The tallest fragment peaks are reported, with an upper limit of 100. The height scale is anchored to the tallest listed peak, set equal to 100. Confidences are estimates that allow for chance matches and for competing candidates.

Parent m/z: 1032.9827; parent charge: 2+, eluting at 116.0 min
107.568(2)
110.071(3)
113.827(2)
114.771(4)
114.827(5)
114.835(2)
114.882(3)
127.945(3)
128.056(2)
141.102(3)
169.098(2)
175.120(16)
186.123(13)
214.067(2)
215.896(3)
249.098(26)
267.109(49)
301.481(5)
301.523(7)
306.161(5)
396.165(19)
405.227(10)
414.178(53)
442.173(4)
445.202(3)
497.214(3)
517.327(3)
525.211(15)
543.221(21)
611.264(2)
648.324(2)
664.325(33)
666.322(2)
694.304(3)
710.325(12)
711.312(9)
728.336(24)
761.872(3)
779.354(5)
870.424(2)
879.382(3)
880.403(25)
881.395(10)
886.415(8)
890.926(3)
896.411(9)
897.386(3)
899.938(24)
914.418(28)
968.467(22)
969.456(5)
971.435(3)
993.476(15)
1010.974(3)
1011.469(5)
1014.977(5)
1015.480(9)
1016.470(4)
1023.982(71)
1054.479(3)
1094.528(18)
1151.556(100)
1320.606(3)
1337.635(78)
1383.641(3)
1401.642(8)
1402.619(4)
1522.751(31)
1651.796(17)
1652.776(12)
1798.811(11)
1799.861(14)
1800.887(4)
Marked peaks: {"175.120": "y1 +R", "306.161": "y2 +M", "405.227": "y3 +V", "664.325": "y5 +C[+57.0215]V", "779.354": "y6 +D", "880.403": "y7 +T", "993.476": "y8 +L", "1094.528": "y9 +T", "1151.556": "y10 +G", "1337.635": "y11 +W", "1522.751": "y12 +K[+57.0215]", "761.872": "y12^2+", "1651.796": "y13 +E", "899.938": "y14^2+ +F", "968.467": "y15^2+ +H", "267.109": "b2 +EH", "414.178": "b3 +F", "543.221": "b4 +E", "728.336": "b5 +K[+57.0215]", "914.418": "b6 +W", "971.435": "b7 +G", "1401.642": "b11", "1320.606": "y11-NH3", "890.926": "y14-H2O^2+", "249.098": "b2-H2O", "396.165": "b3-H2O", "525.211": "b4-H2O", "710.325": "b5-H2O", "711.312": "b5-NH3", "896.411": "b6-H2O", "897.386": "b6-NH3", "1054.479": "b8-H2O", "1383.641": "b11-H2O", "886.415": "a6", "1023.982": "p-H2O^2+", "110.071": "imm(H)"}
Suggested sequence: EHFEK[+57.0215]WGTLTDC[+57.0215]VVMR, probability 90%
Modifications: carbamidomethylation on K5 and carbamidomethylation on C12 | Precursor mass error: -2.4 ppm | Matched intensity: 82% | Residues whose order the peaks leave open: C12-V13

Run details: The sample: organism: Gallus gallus; fraction: high-pH fraction 7. Digestion enzyme: trypsin. Instrument used: Q Exactive. Fragmentation used: HCD.